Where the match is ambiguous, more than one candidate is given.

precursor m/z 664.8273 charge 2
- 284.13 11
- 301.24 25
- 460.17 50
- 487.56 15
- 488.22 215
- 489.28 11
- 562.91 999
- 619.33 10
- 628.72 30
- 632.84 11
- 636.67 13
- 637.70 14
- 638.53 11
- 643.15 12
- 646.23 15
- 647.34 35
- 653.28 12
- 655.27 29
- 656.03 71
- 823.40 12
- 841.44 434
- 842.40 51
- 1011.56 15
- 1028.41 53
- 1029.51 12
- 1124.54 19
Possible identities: unassigned

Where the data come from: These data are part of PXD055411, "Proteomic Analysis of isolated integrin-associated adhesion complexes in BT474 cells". The specimen is from Homo sapiens. Conditions of this sample: strain: BT474; material: isolated integrin-associated adhesion complexes. The experiment used LTQ FT as its mass spectrometer. The fragment scans are low resolution (about ±0.5 m/z).